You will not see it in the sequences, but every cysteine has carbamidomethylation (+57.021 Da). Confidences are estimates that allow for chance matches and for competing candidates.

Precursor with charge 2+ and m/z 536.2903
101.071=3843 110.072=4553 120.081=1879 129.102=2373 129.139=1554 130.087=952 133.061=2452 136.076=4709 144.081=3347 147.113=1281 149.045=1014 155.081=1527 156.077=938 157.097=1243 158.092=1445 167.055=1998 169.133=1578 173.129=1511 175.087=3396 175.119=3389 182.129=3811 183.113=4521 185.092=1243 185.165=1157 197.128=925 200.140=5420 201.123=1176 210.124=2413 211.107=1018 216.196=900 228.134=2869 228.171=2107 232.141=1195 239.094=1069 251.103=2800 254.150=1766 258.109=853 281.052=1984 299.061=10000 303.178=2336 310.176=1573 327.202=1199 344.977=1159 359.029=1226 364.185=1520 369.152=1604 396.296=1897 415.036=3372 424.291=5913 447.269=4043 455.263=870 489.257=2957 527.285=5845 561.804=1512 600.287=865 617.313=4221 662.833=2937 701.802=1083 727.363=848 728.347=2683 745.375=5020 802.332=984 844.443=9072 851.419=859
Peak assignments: 101.071 = a1; 158.092 = y1-NH3; 175.119 = y1; 200.140 = a2; 210.124 = b2-H2O; 211.107 = b2-NH3; 228.134 = b2; 232.141 = y2; 303.178 = y3; 310.176 = b3-NH3; 327.202 = b3; 455.263 = b4; 489.257 = y4; 527.285 = parent-H2O^2; 600.287 = y5-NH3; 617.313 = y5; 728.347 = y6-NH3; 745.375 = y6; 844.443 = y7
Proposed peptide: QVVQQWAGR (prob. 99%)
Modifications: none
Formula: C47H74N16O13
Calculated monoisotopic mass: 1070.5621 Da
Mass error: +3.7 ppm
Bond coverage: 7 of 8
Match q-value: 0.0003
Protein match: Conserved protein (Rv1118c, O06570)
Position in protein: 139-147
Precursor neutral mass: 1070.566 Da
Stretches of unproven order: Q1-V2

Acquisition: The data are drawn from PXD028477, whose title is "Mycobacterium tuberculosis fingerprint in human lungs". The study covers Homo sapiens and Mycobacterium tuberculosis H37Rv. Proof-of-concept study testing whether pulmonary tuberculosis can be diagnosed from exhaled breath condensate (EBC) by detecting Mycobacterium tuberculosis lipids, lipoarabinomannan and proteins. Label-free proteomics compared individual EBCs from smear-positive adult TB patients and culture- or smear-positive children with healthy adults, healthy children and adults with bacterial pneumonia, and followed some children during anti-TB treatment. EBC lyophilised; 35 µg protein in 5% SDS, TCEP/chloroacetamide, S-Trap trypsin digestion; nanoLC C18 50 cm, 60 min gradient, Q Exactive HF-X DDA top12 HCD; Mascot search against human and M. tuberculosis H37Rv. Sample conditions: material: exhaled breath condensate; extract: total protein, trypsin digest. Cleaved with trypsin. Instrument of acquisition: Q Exactive HF-X.